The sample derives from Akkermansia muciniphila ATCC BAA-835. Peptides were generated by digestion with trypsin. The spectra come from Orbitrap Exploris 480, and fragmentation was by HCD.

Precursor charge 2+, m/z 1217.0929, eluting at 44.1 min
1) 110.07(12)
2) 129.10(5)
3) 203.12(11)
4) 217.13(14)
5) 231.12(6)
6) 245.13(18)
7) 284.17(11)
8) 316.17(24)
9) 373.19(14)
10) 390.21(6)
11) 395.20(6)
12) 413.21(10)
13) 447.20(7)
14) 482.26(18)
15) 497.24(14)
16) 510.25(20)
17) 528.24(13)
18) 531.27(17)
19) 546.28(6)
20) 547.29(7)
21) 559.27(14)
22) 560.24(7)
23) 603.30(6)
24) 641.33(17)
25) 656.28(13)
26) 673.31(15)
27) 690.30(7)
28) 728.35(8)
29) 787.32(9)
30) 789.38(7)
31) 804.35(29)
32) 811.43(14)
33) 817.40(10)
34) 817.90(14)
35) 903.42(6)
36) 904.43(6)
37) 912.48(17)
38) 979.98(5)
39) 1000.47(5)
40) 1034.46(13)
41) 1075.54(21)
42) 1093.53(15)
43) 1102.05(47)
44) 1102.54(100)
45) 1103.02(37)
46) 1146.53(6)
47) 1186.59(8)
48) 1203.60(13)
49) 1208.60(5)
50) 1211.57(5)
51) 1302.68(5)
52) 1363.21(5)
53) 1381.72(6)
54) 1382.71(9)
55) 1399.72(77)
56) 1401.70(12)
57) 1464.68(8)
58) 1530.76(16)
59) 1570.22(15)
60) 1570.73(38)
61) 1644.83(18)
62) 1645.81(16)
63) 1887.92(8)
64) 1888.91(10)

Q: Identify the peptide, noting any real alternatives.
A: MVPFAGWNMPVQYTGILDEHK (confidence 99%)

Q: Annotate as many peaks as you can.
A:
  1399.72 y12
  1102.05 y19++
  316.17 internal-PFA
  1075.54 y9
  245.13 internal-PF
  1644.83 y14
  641.33 y5
  912.48 y8
  1530.76 y13
  1093.53 y19-NH3++
  673.31 internal-PFAGWN
  559.27 internal-PFAGW
  373.19 internal-PFAG
  217.13 internal-PF-CO
  811.43 y7
  1203.60 y10
  528.24 y4
  1034.46 b9
  110.07 imm H
  203.12 a2
  284.17 y2
  1888.91 b17-NH3
  413.21 y3
  1382.71 y12-NH3
  1887.92 y16
  1186.59 y10-NH3
  789.38 b7
  903.42 b8
  231.12 b2
  546.28 b5
  1381.72 y12-H2O
  395.20 y3-H2O
  603.30 b6
  129.10 y1-H2O
  1302.68 y11
  979.98 y17++

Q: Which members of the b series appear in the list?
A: b2, b5, b6, b7, b8 and b9.